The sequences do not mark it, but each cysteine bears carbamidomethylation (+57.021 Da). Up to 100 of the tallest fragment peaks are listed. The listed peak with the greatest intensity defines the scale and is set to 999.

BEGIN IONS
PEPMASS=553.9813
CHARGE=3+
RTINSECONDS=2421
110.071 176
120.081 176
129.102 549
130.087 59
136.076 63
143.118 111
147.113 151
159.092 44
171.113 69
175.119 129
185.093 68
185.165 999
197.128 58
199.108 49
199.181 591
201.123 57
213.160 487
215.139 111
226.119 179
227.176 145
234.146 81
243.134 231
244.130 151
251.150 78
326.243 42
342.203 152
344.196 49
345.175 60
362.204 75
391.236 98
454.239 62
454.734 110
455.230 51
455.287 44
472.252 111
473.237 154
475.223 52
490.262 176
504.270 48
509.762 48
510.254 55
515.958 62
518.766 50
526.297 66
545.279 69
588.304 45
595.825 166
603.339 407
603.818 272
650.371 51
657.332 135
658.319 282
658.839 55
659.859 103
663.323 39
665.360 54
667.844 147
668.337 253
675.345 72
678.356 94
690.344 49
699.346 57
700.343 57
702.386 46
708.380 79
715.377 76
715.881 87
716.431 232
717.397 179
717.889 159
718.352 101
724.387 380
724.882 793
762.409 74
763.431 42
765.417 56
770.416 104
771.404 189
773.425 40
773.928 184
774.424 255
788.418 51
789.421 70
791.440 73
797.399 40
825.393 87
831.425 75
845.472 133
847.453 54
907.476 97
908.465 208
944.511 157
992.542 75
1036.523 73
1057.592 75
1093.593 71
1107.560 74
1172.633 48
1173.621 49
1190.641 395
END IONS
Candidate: IIDKPTFELLQQSK (0.99)
Mods: none
Molecular formula: C76H126N18O23
Precursor error: -1.4 ppm
Bond coverage: 13 of 13
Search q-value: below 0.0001
Measured neutral mass: 1658.922 Da
Residues the ladder does not order: none
Ions assigned:
imm. F: 120.081
y1-H2O: 129.102
y1-NH3: 130.087
y1: 147.113
a2: 199.181
b2: 227.176
y2: 234.146
b3: 342.203
y3-H2O: 344.196
y3-NH3: 345.175
y3: 362.204
y4-H2O: 472.252
y4-NH3: 473.237
internal PTFE: 475.223
y4: 490.262
internal PTFEL: 588.304
y10++: 595.825
y12-H2O++: 708.380
y6: 716.431
y13-NH3++: 765.417
y13++: 773.928
y13++ isotope: 774.424
y7: 845.472
b8: 944.511
y8: 992.542
b9: 1057.592
y9: 1093.593
y10-H2O: 1172.633
y10-NH3: 1173.621
y10: 1190.641

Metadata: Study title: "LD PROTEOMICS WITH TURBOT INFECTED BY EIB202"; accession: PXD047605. The sample comes from Scophthalmus maximus. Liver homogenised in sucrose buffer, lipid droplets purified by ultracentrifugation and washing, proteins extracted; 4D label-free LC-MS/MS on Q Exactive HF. Experimental condition: material: liver lipid droplets; time: 48 hours post-injection; treatment: PBS injection (control). The protease used was trypsin. Fragmentation was carried out by HCD, with Q Exactive HF as the instrument.